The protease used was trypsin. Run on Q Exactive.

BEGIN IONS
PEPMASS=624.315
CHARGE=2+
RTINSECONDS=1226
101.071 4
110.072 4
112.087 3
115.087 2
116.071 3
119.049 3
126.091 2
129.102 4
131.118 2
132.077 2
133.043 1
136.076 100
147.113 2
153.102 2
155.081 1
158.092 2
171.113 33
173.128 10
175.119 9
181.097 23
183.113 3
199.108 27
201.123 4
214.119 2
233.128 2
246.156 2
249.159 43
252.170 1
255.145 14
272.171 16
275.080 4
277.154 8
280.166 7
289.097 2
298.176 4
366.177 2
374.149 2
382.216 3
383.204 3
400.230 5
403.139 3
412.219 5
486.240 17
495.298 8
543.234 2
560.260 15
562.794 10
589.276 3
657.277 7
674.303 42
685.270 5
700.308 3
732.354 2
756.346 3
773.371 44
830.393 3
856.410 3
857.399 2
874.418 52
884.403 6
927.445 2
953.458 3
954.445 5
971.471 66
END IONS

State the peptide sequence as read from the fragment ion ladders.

With m/z 624.315 and charge 2+, the precursor has a neutral mass of 1246.615 Da.

Reading the y ions from the C-terminus, with water plus a proton (19.018) as the start:
y1 175.119: +156.101 = R
y2 272.171: +97.052 = P
y3 400.230: +128.059 = Q
y4 560.260: +160.030 = C(+57.02)
y5 674.303: +114.043 = N
y6 773.371: +99.068 = V
y7 874.418: +101.047 = T
y8 971.471: +97.053 = P
Delta (MH+ - last y): 276.15 = a gap that could be L/I + Y

These steps get as far as [gap 276.15]PTVNC[Carbamidomethyl]QPR, leaving the gaps open.

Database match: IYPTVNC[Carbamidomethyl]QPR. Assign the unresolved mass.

IY weighs 276.147, for the gap of 276.15.
Total: 1246.613 Da calculated, 1246.615 Da from the precursor.

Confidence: 99%
Annotated peaks: 175.119 y1 | 272.171 y2 | 400.230 y3 | 560.260 y4 | 674.303 y5 | 773.371 y6 | 874.418 y7 | 971.471 y8 | 486.240 y8²⁺ | 277.154 b2 | 158.092 y1-NH3 | 255.145 y2-NH3 | 382.216 y3-H2O | 383.204 y3-NH3 | 543.234 y4-NH3 | 657.277 y5-NH3 | 756.346 y6-NH3 | 856.410 y7-H2O | 857.399 y7-NH3 | 953.458 y8-H2O | 954.445 y8-NH3 | 830.393 b7-H2O | 249.159 a2 | 171.113 int PT-CO | 173.128 int TV-CO | 181.097 int PT-H2O | 183.113 int TV-H2O | 199.108 int PT | 201.123 int TV | 214.119 int VN | 275.080 int NC[Carbamidomethyl] | 280.166 int PTV-H2O | 289.097 int C[Carbamidomethyl]Q | 298.176 int PTV | 374.149 int VNC[Carbamidomethyl] | 403.139 int NC[Carbamidomethyl]Q | 412.219 int PTVN | 700.308 int PTVNC[Carbamidomethyl]Q | 101.071 Q immonium | 112.087 R-NH3 immonium | 133.043 C(cam) immonium | 136.076 Y immonium